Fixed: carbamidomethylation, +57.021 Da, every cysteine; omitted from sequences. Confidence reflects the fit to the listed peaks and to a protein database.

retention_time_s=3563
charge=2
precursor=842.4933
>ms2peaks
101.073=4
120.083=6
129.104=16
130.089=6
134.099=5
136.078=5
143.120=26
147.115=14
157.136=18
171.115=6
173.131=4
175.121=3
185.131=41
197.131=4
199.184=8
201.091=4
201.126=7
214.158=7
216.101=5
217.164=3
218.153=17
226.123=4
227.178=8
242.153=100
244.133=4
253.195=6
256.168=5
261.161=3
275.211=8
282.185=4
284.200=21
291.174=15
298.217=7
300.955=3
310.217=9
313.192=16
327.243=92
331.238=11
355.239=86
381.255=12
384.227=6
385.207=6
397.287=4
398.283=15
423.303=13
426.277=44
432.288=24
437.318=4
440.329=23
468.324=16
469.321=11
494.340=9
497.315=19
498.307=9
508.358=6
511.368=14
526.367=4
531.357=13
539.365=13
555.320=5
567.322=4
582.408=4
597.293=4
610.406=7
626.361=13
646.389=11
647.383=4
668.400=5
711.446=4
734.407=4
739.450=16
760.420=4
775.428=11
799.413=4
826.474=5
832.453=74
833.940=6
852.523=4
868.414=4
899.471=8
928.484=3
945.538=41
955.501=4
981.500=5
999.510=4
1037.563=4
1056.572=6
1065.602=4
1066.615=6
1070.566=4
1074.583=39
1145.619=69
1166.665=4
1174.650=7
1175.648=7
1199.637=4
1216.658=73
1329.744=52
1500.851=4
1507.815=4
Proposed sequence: LAGILAAELGEDVTLAK
Reliability: 0.99
Mods: none
Theoretical neutral mass: 1682.9455 Da
Mass error: +15.8 ppm
Explained intensity: 72%
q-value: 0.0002
Source protein: Ribonuclease Y (rny, A0AAW9JNU4)
Protein's organism: Carnobacterium maltaromaticum
Observed mass: 1682.972 Da
Fragment assignments: y1-H2O 129.104, y1-NH3 130.089, internal-GI-CO 143.120, y1 147.115, a2 157.136, internal-GI 171.115, b2 185.131, internal-IL-CO 199.184, internal-AE 201.091, y2-NH3 201.126, a3 214.158, y2 218.153, internal-IL 227.178, b3 242.153, internal-LAA 256.168, internal-GIL 284.200, internal-ILA 298.217, a4 327.243, y3 331.238, b4 355.239, y4 432.288, a5 440.329, b5 468.324, a6 511.368, y5 531.357, b6 539.365, a7 582.408, b7 610.406, y6 646.389, a8 711.446, b8 739.450, y7 775.428, y8 832.453, b9 852.523, y9 945.538, y10-H2O 1056.572, y10 1074.583, y11 1145.619, y12-NH3 1199.637, y12 1216.658, y13 1329.744

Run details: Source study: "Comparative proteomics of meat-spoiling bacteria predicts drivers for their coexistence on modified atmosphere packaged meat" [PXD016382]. Protease: trypsin. Mass spectrometer Q Exactive HF-X, fragmentation HCD.